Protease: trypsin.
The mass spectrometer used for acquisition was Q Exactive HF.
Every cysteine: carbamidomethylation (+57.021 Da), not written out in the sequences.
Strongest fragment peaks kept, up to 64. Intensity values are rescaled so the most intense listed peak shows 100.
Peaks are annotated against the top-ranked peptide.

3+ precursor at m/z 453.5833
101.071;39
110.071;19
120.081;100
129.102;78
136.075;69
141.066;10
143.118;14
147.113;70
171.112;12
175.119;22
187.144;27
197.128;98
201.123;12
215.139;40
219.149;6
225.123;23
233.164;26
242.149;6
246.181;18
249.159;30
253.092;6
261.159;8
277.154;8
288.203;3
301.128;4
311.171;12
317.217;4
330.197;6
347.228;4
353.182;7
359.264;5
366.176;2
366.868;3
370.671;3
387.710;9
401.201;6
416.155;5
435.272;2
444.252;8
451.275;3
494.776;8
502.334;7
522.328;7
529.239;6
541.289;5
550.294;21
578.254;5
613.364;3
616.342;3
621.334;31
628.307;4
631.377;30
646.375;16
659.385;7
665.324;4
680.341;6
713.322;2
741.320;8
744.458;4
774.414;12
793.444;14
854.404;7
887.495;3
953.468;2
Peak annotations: 147.113 is y1, 246.181 is y2, 359.264 is y3, 522.328 is y4, 659.385 is y5, 330.197 is y5^2, 774.414 is y6, 387.710 is y6^2, 887.495 is y7, 444.252 is y7^2, 494.776 is y8^2, 129.102 is y1-H2O, 550.294 is y9-NH3^2, 225.123 is b2-H2O, 353.182 is b3-H2O, 215.139 is a2, 366.176 is int. LDH, 416.155 is int. DHY, 529.239 is int. LDHY, 101.071 is imm. Q, 110.071 is imm. H, 136.075 is imm. Y
Leading candidate: ELQTLDHYLVK
Conf.: high
Modifications: none; Molecular formula: C62H99N15O19; Precursor mass error: +2.9 ppm; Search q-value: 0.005; Precursor neutral mass: 1357.728 Da; Residues the ladder does not order: E1-Q3